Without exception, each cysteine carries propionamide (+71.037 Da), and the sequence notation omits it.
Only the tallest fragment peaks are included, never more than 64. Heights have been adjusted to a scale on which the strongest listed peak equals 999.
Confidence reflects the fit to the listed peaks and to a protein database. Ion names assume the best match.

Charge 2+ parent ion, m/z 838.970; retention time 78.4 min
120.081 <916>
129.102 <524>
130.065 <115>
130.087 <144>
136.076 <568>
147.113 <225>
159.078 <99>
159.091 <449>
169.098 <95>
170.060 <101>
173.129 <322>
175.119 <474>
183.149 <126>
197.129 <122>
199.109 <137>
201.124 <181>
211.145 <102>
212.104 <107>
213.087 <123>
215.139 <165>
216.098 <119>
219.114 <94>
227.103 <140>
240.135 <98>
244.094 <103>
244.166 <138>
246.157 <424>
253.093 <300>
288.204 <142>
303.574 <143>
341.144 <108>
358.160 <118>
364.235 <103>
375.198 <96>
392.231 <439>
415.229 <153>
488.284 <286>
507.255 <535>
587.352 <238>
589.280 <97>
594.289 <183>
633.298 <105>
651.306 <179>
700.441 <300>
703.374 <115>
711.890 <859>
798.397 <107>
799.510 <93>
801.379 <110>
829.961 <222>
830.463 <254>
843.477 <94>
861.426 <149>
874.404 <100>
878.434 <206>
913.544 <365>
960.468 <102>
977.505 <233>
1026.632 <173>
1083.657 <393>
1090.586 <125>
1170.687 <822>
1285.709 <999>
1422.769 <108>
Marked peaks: 175.119 (y1); 246.157 (y2); 375.198 (y3); 488.284 (y4); 587.352 (y5); 700.441 (y6); 799.510 (y7); 913.544 (y8); 1026.632 (y9); 1083.657 (y10); 1170.687 (y11); 1285.709 (y12); 1422.769 (y13); 711.890 (y13^2); 392.231 (b3); 507.255 (b4); 594.289 (b5); 651.306 (b6); 878.434 (b8); 977.505 (b9); 1090.586 (b10); 703.374 (y13-17^2); 633.298 (b6-18); 960.468 (b9-17); 364.235 (a3); 829.961 (parent-18^2); 830.463 (parent-17^2); 253.093 (int. HD)
Proposed peptide: (fo)-LLHDSGLNVIVLEAR (prob. 0.90)
Modified residues: formylation on the N-terminus
Calculated mass: 1675.9257 Da
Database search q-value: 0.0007
Source protein: Amine oxidase [flavin-containing] B (MAOB, P56560)
Location: 22-36
Protein's organism: Bos taurus
Neutral mass: 1675.925 Da

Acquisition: The material is from Bos taurus. Digest: trypsin. The measurements were made on Q Exactive HF.